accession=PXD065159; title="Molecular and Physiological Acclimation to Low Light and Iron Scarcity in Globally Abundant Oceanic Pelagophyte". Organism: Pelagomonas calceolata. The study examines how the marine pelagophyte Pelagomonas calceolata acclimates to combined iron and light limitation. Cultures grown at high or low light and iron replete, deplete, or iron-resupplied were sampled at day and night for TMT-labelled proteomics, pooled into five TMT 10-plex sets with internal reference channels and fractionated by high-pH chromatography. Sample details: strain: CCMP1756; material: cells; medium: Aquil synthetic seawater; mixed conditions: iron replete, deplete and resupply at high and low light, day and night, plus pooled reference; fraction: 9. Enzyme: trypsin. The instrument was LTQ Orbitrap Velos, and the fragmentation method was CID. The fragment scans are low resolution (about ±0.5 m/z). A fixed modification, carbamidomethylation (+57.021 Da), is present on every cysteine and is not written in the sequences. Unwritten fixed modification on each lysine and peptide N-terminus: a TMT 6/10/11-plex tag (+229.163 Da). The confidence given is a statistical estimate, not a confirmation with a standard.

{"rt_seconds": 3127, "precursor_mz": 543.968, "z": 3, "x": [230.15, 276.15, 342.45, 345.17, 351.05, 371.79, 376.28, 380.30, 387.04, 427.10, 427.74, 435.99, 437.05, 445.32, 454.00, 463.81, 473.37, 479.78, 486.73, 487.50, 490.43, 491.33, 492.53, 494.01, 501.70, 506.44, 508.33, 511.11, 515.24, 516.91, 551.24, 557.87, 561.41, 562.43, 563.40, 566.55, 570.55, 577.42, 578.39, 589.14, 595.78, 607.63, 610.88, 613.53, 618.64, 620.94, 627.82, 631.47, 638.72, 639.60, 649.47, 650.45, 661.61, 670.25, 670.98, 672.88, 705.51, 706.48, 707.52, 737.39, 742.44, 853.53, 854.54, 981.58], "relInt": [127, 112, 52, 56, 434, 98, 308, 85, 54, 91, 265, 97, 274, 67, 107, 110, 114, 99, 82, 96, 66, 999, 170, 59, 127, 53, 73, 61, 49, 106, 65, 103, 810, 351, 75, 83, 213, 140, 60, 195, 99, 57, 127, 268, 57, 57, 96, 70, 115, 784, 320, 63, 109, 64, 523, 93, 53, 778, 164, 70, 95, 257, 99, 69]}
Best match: YLAEFQSADK
Match confidence: secure, 99%
Formula: C69[13C]8H118N14[15N]2O22
Share of listed intensity explained: 47%
Order not fixed by the main ion series: Y1-L2
Peak assignments: 376.28 -> y1; 491.33 -> y2; 562.43 -> y3; 649.47 -> y4; 506.44 -> b2; 577.42 -> b3; 706.48 -> b4; 853.53 -> b5; 981.58 -> b6; 570.55 -> b8++; 627.82 -> b9++; 473.37 -> y2-H2O; 631.47 -> y4-H2O; 380.30 -> y5-H2O++; 454.00 -> y6-H2O++; 561.41 -> b8-H2O++; 563.40 -> y3 isotope; 578.39 -> b3 isotope; 650.45 -> y4 isotope; 707.52 -> b4 isotope; 854.54 -> b5 isotope